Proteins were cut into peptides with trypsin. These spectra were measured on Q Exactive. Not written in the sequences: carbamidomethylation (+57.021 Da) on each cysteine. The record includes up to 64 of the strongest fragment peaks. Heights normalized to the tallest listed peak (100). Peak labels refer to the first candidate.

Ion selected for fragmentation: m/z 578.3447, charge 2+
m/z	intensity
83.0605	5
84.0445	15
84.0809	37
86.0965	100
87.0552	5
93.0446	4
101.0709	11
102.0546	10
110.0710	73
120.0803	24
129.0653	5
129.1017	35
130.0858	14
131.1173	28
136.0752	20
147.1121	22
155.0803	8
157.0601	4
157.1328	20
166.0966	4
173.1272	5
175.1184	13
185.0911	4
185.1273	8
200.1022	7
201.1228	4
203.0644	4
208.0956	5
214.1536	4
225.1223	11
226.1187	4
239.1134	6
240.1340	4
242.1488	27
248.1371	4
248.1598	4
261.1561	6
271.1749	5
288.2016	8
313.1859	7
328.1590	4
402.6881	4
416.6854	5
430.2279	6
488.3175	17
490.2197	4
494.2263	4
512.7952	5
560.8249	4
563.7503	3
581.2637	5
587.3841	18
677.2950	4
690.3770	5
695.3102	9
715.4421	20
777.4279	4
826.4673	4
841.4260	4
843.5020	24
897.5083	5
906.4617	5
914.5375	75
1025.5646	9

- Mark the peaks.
  L/I immonium = 86.0965 | y8 = 914.5375 | b2 = 242.1488 | y7 = 843.5020 | y6 = 715.4421 | y5 = 587.3841 | y4 = 488.3175 | Q-NH3 immonium = 84.0445 | y1 = 175.1184 | Q immonium = 101.0709 | b2-NH3 = 225.1223 | y9-NH3 = 1025.5646 | y2 = 288.2016 | QA internal = 200.1022 | b3 = 313.1859 | y9-H2O(2+) = 512.7952 | y8-NH3 = 897.5083 | SI-CO internal = 173.1272 | y2-NH3 = 271.1749 | QAQ internal = 328.1590 | SI internal = 201.1228 | y7-NH3 = 826.4673 | a2 = 214.1536

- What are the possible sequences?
  LQAQQVSILR
Match probability: 99%

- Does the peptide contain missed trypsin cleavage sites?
  No missed cleavages.

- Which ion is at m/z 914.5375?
  At m/z 914.5375: y8, corresponding to the last 8 residues (AQQVSILR), charge 1+.

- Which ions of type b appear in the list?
  b2 and b3.